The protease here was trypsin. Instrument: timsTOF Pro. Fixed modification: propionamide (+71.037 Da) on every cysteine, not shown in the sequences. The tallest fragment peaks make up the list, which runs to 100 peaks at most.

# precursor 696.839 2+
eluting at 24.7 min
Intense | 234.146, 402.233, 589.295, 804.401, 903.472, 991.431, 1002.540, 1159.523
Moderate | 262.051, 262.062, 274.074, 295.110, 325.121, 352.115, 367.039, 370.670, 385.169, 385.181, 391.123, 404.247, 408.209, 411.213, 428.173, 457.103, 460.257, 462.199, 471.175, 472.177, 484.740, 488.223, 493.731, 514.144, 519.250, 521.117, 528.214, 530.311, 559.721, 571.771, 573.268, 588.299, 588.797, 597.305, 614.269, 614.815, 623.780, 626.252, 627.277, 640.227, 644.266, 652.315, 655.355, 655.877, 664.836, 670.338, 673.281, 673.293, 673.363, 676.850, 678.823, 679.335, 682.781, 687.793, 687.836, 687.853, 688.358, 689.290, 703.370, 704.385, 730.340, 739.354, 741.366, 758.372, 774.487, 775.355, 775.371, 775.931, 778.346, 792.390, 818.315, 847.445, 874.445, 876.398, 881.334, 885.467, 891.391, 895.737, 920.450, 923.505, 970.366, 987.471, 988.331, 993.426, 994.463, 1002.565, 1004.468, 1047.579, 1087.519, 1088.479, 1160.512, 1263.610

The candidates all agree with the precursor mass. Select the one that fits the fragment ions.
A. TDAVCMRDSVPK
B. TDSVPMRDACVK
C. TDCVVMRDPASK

(C)

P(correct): 99%
Interpreted peaks:
m/z 991.431: b8
m/z 402.233: y4
m/z 903.472: y8
m/z 234.146: y2
m/z 804.401: y7
m/z 1002.540: y9
m/z 1159.523: b10
m/z 673.363: y6
m/z 588.797: y10++
m/z 687.836: precursor-H2O++
m/z 623.780: b11++
m/z 655.355: y6-H2O
m/z 391.123: b3
m/z 885.467: y8-H2O
m/z 876.398: b7
m/z 1088.479: b9